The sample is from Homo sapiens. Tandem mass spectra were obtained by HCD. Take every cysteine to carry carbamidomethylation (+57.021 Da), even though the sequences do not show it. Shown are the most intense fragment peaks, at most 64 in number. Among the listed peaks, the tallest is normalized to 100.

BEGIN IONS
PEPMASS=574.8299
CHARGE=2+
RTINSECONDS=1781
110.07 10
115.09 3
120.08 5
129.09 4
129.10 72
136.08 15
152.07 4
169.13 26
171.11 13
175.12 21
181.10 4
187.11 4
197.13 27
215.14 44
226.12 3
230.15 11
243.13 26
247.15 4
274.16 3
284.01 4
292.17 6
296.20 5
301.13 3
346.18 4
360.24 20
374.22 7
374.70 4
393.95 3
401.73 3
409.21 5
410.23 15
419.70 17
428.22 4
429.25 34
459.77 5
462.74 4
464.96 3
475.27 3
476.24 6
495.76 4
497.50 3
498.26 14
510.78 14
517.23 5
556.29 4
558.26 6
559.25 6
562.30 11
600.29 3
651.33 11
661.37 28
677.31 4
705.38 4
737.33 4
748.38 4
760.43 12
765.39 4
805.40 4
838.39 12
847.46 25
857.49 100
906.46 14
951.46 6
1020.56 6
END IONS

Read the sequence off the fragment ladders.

The neutral mass calculated from the precursor m/z 574.8299 and charge 2+ is 1147.645 Da.

For the y series, read from the C-terminus and start from water plus a proton (19.018):
y1 175.12: +156.10 = R
y3 360.24: +185.12 = maybe G + K; order not shown
y4 475.27: +115.03 = D
y5 562.30: +87.03 = S
y6 661.37: +99.07 = V
y7 760.43: +99.06 = V
y8 857.49: +97.06 = P
y9 1020.56: +163.07 = Y
Step from the last y ion to MH+: 128.09 = K

Sequence with mass gaps: KYPVVSD<185.12>R.

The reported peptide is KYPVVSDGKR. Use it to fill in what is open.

- GK: calculated 185.116, observed 185.12
Peptide mass: 1147.635 Da (calculated).

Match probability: 99%
Fragment annotation: Imm-Y = 136.08, y_1 = 175.12, b_2-H2O = 274.16, b_2 = 292.17, int. PVV = 296.20, y_3 = 360.24, y_8²⁺ = 429.25, y_4 = 475.27, int. PVVSD = 498.26, y_9²⁺ = 510.78, y_5 = 562.30, y_6 = 661.37, y_7 = 760.43, y_8 = 857.49, y_9 = 1020.56